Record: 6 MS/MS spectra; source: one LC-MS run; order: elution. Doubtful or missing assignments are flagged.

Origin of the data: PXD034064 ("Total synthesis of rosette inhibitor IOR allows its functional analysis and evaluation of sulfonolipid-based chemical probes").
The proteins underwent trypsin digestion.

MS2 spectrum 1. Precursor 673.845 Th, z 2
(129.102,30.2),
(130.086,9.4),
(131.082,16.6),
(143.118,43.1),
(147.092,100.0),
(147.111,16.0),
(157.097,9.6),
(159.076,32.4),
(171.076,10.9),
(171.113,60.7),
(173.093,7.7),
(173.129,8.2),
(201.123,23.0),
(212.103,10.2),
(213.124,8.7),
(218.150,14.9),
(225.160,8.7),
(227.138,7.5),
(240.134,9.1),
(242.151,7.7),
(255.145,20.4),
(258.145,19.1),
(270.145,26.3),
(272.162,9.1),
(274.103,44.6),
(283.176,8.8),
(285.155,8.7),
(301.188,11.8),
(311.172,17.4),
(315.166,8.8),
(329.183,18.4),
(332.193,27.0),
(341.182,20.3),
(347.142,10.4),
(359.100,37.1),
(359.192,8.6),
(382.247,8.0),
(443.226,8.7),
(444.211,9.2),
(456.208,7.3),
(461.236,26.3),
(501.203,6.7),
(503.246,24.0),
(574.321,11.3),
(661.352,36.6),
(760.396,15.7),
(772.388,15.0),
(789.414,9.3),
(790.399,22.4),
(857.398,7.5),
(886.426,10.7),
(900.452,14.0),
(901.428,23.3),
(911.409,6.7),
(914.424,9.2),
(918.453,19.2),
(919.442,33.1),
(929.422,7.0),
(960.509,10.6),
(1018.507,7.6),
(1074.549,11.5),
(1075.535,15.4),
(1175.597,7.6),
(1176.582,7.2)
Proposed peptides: {"VATGVQ[+0.9840]Q[+0.9840]SIENAK": 0.80}
Peaks accounted for: 129.102 = y1-H2O | 130.086 = y1-NH3 | 131.082 = internal-TG-CO | 143.118 = a2 | 147.111 = y1 | 157.097 = internal-GV | 159.076 = internal-TG | 171.113 = b2 | 173.093 = internal-AT | 201.123 = y2-NH3 | 218.150 = y2 | 240.134 = internal-TGV-H2O | 258.145 = internal-TGV | 272.162 = b3 | 301.188 = a4 | 311.172 = b4-H2O | 315.166 = y3-NH3 | 329.183 = b4 | 332.193 = y3 | 443.226 = y4-H2O | 444.211 = y4-NH3 | 461.236 = y4 | 574.321 = y5 | 661.352 = y6 | 772.388 = y7-H2O | 790.399 = y7 | 901.428 = y8-H2O | 919.442 = y8 | 1018.507 = y9 | 1075.535 = y10 | 1176.582 = y11

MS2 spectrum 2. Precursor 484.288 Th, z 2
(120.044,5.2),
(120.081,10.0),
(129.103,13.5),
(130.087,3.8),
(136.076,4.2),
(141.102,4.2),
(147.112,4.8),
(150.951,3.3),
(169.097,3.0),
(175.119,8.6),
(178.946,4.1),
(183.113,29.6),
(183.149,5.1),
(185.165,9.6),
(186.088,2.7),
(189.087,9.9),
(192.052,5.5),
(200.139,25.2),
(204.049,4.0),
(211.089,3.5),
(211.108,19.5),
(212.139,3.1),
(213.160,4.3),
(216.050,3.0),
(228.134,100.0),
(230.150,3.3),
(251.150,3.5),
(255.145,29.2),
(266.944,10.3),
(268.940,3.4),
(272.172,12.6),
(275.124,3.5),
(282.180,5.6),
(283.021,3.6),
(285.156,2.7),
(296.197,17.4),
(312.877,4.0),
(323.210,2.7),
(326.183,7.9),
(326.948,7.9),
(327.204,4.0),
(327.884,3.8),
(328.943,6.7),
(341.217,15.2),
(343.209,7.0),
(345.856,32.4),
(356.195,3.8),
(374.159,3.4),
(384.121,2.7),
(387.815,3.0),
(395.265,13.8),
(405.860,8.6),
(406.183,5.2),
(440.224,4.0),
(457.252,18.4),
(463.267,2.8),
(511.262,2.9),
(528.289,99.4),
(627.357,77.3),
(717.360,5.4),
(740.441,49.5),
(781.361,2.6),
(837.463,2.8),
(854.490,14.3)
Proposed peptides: {"LNLVANAPR": 0.99}
Peaks accounted for: 141.102 = internal-AP-CO | 169.097 = internal-AP | 175.119 = y1 | 185.165 = internal-LV-CO | 186.088 = internal-AN | 200.139 = a2 | 211.108 = b2-NH3 | 213.160 = internal-LV | 228.134 = b2 | 255.145 = y2-NH3 | 272.172 = y2 | 285.156 = internal-VAN | 323.210 = b3-H2O | 326.183 = y3-NH3 | 327.204 = internal-NLV | 341.217 = b3 | 343.209 = y3 | 356.195 = internal-VANA | 440.224 = y4-NH3 | 457.252 = y4 | 511.262 = y5-NH3 | 528.289 = y5 | 627.357 = y6 | 740.441 = y7 | 837.463 = y8-NH3 | 854.490 = y8

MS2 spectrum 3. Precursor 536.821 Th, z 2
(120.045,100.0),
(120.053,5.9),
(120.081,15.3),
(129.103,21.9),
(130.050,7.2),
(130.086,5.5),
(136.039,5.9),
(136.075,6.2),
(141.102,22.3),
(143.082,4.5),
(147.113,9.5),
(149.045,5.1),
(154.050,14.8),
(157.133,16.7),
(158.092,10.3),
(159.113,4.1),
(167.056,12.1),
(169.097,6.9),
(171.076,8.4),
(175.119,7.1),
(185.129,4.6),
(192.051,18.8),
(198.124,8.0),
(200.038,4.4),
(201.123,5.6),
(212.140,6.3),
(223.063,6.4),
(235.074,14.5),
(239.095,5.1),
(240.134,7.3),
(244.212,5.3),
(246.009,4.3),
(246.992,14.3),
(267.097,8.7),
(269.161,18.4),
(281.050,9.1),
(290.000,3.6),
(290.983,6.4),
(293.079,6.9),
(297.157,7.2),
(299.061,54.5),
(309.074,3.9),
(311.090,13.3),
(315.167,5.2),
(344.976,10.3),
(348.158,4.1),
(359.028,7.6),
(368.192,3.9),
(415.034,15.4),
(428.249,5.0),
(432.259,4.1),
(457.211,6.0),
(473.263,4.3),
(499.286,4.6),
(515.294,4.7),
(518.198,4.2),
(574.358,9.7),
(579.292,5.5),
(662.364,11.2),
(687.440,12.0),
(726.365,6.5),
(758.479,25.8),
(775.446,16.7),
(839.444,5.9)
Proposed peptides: {"AGSVALSNLIK": 0.75}
Peaks accounted for: 129.103 = y1-H2O | 130.086 = y1-NH3 | 147.113 = y1 | 297.157 = b4-H2O | 315.167 = b4 | 368.192 = b5-H2O | 499.286 = b6 | 574.358 = y5 | 687.440 = y6 | 758.479 = y7

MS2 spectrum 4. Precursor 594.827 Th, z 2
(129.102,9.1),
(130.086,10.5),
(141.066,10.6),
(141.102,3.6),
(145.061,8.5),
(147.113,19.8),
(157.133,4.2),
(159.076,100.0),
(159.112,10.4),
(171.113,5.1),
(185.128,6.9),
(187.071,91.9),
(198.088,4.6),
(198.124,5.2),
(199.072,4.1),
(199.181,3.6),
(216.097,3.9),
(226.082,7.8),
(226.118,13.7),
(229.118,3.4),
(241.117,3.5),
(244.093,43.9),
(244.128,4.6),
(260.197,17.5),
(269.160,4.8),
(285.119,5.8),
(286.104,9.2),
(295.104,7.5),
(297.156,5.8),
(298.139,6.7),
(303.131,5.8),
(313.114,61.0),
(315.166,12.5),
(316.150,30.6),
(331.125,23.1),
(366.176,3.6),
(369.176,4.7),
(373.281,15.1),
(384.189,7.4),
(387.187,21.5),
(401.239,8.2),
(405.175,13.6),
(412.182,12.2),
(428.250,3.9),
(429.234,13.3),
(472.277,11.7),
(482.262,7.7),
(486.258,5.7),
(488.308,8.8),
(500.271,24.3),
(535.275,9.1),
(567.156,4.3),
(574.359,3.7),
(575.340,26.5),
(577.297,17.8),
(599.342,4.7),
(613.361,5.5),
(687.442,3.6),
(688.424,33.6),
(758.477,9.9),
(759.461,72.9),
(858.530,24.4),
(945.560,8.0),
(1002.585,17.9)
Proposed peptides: {"DAGSVALSN[+0.9840]LIK": 0.99}
Peaks accounted for: 129.102 = y1-H2O | 130.086 = y1-NH3 | 145.061 = internal-GS | 147.113 = y1 | 157.133 = internal-AL-CO | 159.076 = a2 | 171.113 = internal-VA | 185.128 = internal-AL | 187.071 = b2 | 216.097 = a3 | 226.082 = b3-H2O | 226.118 = internal-GSV-H2O | 229.118 = internal-N[+0.9840]L | 244.093 = b3 | 244.128 = internal-GSV | 260.197 = y2 | 298.139 = internal-LSN[+0.9840]-H2O | 303.131 = a4 | 313.114 = b4-H2O | 315.166 = internal-AGSV | 316.150 = internal-LSN[+0.9840] | 331.125 = b4 | 373.281 = y3 | 387.187 = internal-ALSN[+0.9840] | 412.182 = b5-H2O | 429.234 = internal-LSN[+0.9840]L | 488.308 = y4 | 575.340 = y5 | 688.424 = y6 | 759.461 = y7 | 858.530 = y8 | 945.560 = y9 | 1002.585 = y10

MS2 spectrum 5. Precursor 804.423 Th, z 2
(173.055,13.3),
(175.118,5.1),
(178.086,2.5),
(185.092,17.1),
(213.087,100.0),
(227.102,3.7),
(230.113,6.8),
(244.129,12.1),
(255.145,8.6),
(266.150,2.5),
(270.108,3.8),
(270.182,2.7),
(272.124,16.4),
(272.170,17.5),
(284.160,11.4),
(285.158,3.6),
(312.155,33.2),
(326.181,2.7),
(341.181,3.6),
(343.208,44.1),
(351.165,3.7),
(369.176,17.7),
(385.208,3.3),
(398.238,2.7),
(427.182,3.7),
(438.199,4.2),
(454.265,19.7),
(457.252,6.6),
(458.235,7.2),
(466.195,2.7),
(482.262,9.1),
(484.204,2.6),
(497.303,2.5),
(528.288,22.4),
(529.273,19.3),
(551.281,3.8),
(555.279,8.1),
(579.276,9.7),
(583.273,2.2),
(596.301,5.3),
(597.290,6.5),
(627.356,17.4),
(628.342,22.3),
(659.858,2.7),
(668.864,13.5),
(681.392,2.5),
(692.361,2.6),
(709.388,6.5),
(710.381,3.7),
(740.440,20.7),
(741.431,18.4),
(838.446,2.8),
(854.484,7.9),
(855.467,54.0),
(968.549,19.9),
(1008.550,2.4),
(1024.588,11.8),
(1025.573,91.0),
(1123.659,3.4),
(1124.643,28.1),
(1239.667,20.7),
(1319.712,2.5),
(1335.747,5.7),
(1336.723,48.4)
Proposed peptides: {"DGVPDVGLNLVAN[+0.9840]APR": 0.65, "DGVPDVGLN[+0.9840]LVANAPR": 0.35}
The doubt is over which residue is modified.
Peaks accounted for (best match): 173.055 = b2 | 175.118 = y1 | 185.092 = internal-PD-CO | 213.087 = internal-PD | 244.129 = a3 | 255.145 = y2-NH3 | 270.182 = internal-VGL | 272.124 = b3 | 272.170 = y2 | 285.158 = internal-GLN | 312.155 = internal-VPD | 326.181 = y3-NH3 | 341.181 = a4 | 343.208 = y3 | 351.165 = b4-H2O | 369.176 = b4 | 385.208 = internal-DVGL | 398.238 = internal-GLNL | 458.235 = y4 | 466.195 = b5-H2O | 482.262 = internal-PDVGL | 484.204 = b5 | 529.273 = y5 | 555.279 = a6 | 583.273 = b6 | 596.301 = internal-PDVGLN | 628.342 = y6 | 659.858 = y13-H2O++ | 668.864 = y13++ | 709.388 = y14-H2O++ | 741.431 = y7 | 838.446 = y8-NH3 | 855.467 = y8 | 968.549 = y9 | 1008.550 = y10-NH3 | 1025.573 = y10 | 1124.643 = y11 | 1239.667 = y12 | 1336.723 = y13

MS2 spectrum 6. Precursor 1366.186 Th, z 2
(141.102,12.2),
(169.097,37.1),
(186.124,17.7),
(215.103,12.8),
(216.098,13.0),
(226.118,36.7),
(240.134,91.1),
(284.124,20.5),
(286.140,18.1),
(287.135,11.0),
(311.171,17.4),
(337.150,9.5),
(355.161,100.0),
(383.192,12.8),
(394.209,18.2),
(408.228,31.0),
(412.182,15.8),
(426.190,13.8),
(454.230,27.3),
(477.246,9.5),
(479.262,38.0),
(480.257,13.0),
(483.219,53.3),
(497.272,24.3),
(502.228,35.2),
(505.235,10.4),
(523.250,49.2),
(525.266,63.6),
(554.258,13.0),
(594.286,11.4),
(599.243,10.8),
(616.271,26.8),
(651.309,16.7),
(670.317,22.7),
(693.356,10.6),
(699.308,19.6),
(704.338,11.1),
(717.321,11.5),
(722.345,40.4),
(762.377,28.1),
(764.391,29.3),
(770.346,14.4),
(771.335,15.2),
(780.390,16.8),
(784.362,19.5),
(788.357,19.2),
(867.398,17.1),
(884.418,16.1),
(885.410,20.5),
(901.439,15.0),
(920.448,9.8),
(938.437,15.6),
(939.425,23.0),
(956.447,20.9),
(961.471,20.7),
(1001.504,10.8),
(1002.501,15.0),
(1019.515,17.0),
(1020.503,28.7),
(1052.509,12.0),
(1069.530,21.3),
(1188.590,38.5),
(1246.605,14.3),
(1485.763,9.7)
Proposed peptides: {"DVAPAAPAAPADQAPTVPAPQEFNTAIT": 0.90}
Peaks accounted for: 215.103 = b2 | 286.140 = b3 | 383.192 = b4 | 454.230 = b5 | 497.272 = a6 | 525.266 = b6 | 693.356 = b8 | 764.391 = b9 | 1020.503 = y9 | 1188.590 = y11 | 1246.605 = b14 | 1485.763 = y14